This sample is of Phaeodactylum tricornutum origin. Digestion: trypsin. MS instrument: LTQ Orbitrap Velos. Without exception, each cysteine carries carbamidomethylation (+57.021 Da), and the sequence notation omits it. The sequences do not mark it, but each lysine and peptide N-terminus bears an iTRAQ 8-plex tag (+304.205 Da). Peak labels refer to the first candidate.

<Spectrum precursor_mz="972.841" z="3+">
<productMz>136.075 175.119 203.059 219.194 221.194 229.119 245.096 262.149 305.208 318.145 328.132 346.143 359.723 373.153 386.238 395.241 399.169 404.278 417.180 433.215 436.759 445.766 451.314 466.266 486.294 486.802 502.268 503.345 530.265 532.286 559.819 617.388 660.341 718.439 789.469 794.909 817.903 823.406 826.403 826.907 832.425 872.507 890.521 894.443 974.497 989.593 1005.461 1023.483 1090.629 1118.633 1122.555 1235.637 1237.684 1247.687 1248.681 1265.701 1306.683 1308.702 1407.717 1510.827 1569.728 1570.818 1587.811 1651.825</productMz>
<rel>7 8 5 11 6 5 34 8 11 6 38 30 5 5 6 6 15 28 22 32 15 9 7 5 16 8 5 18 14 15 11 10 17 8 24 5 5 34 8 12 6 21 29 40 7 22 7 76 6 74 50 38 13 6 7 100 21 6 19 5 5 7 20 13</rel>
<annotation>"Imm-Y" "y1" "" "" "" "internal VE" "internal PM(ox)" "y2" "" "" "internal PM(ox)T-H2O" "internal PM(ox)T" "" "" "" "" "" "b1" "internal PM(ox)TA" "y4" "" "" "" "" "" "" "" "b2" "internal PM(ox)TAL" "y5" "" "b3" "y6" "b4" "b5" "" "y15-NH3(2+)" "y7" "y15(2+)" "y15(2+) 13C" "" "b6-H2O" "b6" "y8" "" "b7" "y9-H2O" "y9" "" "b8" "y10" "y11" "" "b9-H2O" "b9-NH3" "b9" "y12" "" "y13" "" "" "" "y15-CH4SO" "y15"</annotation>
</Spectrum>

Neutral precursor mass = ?
(m/z − 1.00728) × 3 = 2915.501 Da.

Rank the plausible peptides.
VVNTATVEFPM(ox)TALVEAYQVGNSR
Posterior probability: 0.99

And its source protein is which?
Uncharacterized protein (PTTT1_LOCUS37578, A0A8J9SBM9), residues 221 to 244.

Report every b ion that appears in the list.
b1, b2, b3, b4, b5, b6, b7, b8 and b9.

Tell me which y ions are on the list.
y1, y2, y4, y5, y6, y7, y8, y9, y10, y11, y12, y13 and y15.

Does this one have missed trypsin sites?
None.